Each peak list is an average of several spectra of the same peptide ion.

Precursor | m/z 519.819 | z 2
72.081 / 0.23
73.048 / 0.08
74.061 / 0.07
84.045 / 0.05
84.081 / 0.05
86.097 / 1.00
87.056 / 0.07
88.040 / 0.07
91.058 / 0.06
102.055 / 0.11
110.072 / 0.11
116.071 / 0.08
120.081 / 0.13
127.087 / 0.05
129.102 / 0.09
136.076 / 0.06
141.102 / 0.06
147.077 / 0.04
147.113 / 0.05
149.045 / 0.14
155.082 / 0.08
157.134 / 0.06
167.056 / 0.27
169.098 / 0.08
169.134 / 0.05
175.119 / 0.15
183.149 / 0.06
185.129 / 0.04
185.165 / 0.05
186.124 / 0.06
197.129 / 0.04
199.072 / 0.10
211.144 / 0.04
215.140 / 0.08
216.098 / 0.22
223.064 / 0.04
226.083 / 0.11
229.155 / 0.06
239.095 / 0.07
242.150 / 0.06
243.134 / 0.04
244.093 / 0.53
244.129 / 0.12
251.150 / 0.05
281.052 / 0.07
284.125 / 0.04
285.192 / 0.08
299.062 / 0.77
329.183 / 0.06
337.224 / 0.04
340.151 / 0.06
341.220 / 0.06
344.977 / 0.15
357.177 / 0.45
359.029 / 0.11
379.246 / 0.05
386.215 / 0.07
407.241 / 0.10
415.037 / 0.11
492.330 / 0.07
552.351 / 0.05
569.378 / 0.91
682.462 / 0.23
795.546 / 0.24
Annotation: 175.119 y1, 569.378 y5, 285.192 y5²⁺, 682.462 y6, 795.546 y7, 244.093 b2, 357.177 b3, 552.351 y5-NH3, 226.083 b2-H2O, 340.151 b3-NH3, 87.056 a1, 216.098 a2, 329.183 a3, 141.102 int. PA-CO, 157.134 int. AL-CO, 169.098 int. PA, 183.149 int. IP-CO, 185.129 int. AL, 211.144 int. IP, 215.140 int. EL-CO, 243.134 int. EL, 84.045 Imm-E-H2O, 86.097 Imm-L/I, 102.055 Imm-E
Best hit: NELIPALIR (confidence 0.99)
Modifications: none
Elemental formula: C47H83N13O13
Intensity explained: 54%
Bond coverage: 4 of 8

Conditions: Sample from Escherichia coli. Fragmented using HCD.